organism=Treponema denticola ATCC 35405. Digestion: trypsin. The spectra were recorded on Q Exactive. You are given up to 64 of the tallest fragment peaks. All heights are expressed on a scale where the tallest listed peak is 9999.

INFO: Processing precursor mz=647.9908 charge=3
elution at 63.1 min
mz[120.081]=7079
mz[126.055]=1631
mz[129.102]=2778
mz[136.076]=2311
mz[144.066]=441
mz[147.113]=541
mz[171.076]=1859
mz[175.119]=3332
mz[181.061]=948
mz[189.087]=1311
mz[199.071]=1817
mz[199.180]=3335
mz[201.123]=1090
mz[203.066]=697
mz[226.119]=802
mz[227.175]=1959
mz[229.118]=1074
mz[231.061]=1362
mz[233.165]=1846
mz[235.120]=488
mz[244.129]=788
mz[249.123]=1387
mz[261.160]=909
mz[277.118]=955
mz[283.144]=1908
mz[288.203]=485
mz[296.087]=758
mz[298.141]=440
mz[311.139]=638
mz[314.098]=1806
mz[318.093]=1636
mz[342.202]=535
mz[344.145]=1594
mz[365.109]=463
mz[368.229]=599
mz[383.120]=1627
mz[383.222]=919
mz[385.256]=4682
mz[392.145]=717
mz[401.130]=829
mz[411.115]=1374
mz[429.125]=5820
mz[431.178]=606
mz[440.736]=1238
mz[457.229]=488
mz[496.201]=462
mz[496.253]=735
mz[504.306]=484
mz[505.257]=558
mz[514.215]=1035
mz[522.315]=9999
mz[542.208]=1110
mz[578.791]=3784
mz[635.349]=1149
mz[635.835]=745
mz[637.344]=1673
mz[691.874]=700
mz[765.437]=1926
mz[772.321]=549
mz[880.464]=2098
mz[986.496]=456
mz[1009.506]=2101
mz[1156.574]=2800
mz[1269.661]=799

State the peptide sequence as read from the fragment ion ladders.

In neutral form, the 3+ precursor at m/z 647.9908 has a mass of 1940.951 Da.

y ladder, read from the C-terminal end, beginning with water plus a proton (19.018):
y1 175.119: +156.101 = R
y2 288.203: +113.084 = L/I
y3 385.256: +97.053 = P
y4 522.315: +137.059 = H
y5 637.344: +115.029 = D
y6 765.437: +128.093 = K
y7 880.464: +115.027 = D
y8 1009.506: +129.042 = E
y9 1156.574: +147.068 = F
y10 1269.661: +113.087 = L/I
Step from the final y ion to the whole peptide (MH+): 672.30 = an open gap

Together the steps give [gap 672.30]LFEDKDHPLR, with each open stretch written as its mass. L stands for leucine or isoleucine, which have the same mass.

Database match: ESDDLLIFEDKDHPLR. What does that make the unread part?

672.30 = ESDDLL (calculated 672.297)
Calculated mass 1940.948 Da; observed 1940.951 Da.

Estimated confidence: firm, 99%
Interpreted peaks: 120.081 = immonium F, 175.119 = y1, 189.087 = a2, 199.071 = b2-H2O, 199.180 = int LL-CO, 201.123 = int DL-CO, 203.066 = int SD, 227.175 = int LL, 229.118 = int DL, 231.061 = int DD, 233.165 = int IF-CO, 235.120 = int HP, 244.129 = int DK, 249.123 = int FE-CO, 261.160 = int IF, 277.118 = int FE, 288.203 = y2, 314.098 = b3-H2O, 318.093 = int SDD, 342.202 = int DLL, 344.145 = int DDL, 368.229 = y3-NH3, 383.222 = y6++, 385.256 = y3, 392.145 = int FED, 429.125 = b4-H2O, 431.178 = int SDDL, 440.736 = y7++, 457.229 = int DDLL, 496.253 = y8-H2O++, 504.306 = y4-H2O, 505.257 = y8++, 522.315 = y4, 542.208 = b5-H2O, 578.791 = y9++, 637.344 = y5, 691.874 = y11++, 765.437 = y6, 880.464 = y7, 1009.506 = y8, 1156.574 = y9, 1269.661 = y10